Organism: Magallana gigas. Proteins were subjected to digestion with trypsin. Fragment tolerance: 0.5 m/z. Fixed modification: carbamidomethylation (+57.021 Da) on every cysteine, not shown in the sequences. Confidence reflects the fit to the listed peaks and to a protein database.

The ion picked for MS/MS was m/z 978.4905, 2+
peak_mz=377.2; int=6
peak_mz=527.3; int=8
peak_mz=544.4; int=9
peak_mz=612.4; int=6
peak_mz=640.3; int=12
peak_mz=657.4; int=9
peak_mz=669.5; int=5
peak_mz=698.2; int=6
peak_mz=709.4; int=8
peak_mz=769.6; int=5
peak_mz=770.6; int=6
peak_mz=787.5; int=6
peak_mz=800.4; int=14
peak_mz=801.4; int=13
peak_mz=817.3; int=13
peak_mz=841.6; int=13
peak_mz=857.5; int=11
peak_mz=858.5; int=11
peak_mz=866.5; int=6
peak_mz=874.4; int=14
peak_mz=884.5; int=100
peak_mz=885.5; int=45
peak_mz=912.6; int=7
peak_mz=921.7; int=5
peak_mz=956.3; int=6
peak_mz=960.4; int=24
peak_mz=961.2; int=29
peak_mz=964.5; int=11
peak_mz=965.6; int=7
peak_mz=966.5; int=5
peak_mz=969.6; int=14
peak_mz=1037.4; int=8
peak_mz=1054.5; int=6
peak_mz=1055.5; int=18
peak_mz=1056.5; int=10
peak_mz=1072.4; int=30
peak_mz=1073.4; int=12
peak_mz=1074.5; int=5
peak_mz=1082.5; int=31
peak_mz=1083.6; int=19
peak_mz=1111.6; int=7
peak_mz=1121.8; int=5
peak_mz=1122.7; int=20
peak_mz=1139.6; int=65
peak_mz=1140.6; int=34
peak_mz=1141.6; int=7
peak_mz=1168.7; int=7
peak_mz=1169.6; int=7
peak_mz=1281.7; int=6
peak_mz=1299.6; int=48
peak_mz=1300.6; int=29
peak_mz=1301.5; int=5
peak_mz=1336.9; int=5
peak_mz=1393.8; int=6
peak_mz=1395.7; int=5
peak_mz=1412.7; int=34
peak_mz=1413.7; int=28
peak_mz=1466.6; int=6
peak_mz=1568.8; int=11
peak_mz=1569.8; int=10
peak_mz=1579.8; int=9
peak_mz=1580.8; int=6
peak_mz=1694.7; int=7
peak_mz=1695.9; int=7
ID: NCLGVLCGPTPPSLIDSR
Assignment confidence: 99%
Other candidates: none found
Modifications: only the fixed ones; Molecular formula: C82H138N24O27S2; Monoisotopic mass: 1954.9605 Da; Explained intensity: 77%; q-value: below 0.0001; Neutral mass: 1954.966 Da; Residues the ladder does not order: G4-V5, P9-T10, P12-L14, S17-R18
Interpreted peaks: y8 at 884.5, y11 at 1139.6, y12 at 1299.6, y8 isotope at 885.5, y11 isotope at 1140.6, y13 at 1412.7, y10 at 1082.5, b10 at 1072.4, y12 isotope at 1300.6, y13 isotope at 1413.7, y10 isotope at 1083.6, b10-NH3 at 1055.5, precursor-H2O 2+ at 969.6, b8 at 874.4, b7-NH3 at 800.4, b7 at 817.3, y16 2+ at 841.6, b6-NH3 at 640.3, b10 isotope at 1073.4, y15 at 1568.8, b8-NH3 at 857.5, y15 isotope at 1569.8, b10-NH3 isotope at 1056.5, b6 at 657.4, b5 at 544.4, b15 at 1579.8, b5-NH3 at 527.3, b11 at 1169.6, b16 isotope at 1695.9, y17-H2O 2+ at 912.6, b16 at 1694.7, b10-H2O at 1054.5, b15 isotope at 1580.8, y12-H2O at 1281.7, y3 at 377.2, y8-H2O at 866.5, b14 at 1466.6, y7 at 787.5, y17 2+ at 921.7, y13-NH3 at 1395.7